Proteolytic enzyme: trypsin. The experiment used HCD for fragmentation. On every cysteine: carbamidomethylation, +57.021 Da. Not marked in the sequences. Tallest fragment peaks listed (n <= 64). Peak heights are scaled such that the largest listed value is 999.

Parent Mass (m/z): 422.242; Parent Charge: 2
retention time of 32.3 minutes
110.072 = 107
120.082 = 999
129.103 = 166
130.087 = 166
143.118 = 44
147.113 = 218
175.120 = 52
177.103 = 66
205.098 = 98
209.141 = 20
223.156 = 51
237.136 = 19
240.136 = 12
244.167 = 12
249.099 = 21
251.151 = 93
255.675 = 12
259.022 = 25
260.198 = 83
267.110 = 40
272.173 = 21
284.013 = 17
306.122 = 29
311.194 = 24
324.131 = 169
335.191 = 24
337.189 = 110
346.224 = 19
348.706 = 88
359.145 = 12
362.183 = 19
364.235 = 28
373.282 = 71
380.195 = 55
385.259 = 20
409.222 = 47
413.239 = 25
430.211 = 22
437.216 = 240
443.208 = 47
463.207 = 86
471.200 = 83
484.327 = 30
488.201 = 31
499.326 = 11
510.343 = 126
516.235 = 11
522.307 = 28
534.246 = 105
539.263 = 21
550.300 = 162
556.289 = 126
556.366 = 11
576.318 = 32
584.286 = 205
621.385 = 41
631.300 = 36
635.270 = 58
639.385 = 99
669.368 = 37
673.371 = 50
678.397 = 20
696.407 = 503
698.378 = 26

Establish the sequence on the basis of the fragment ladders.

The 2+ precursor at m/z 422.242 corresponds to a neutral mass of 842.469 Da.

y ladder from the C-terminus, baseline water + proton = 19.018:
y1 147.113: +128.095 = K
y2 260.198: +113.085 = L/I
y3 373.282: +113.084 = L/I
y4 510.343: +137.061 = H
y5 639.385: +129.042 = possibly E
y6 696.407: +57.022 = G
From the end of the y ladder to the whole peptide (MH+): 147.07 = F

We read the b series from the N-terminus, starting from a proton (1.007):
b2 205.098: +204.091 = tentatively F + G, order unknown
b4 471.200: +266.102 = tentatively E + H, order unknown
b5 584.286: +113.086 = L/I
Step from the last b ion to MH+ less water: 241.18 = tentatively K + L/I, order unknown

That gives FG(129.042 Da)HLLK; these steps do not settle the rest. I and L are not distinguished.

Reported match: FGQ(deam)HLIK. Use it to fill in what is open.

- Q(deam): calculated 129.043, observed 129.042
Its calculated mass is 842.465 Da, and the precursor gives 842.469.

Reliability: 99%
Explained peaks: 110.072: imm. H, 120.082: imm. F, 129.103: y1-18, 130.087: y1-17, 147.113: y1, 177.103: a2, 205.098: b2, 223.156: internal-HL-28, 251.151: internal-HL, 255.675: y4(2+), 260.198: y2, 267.110: internal-Q(deam)H, 324.131: internal-GQ(deam)H, 348.706: y6(2+), 364.235: internal-HLI, 373.282: y3, 380.195: internal-Q(deam)HL, 413.239: p-18(2+), 437.216: internal-GQ(deam)HL, 443.208: a4, 471.200: b4, 510.343: y4, 556.289: a5, 584.286: b5, 639.385: y5, 696.407: y6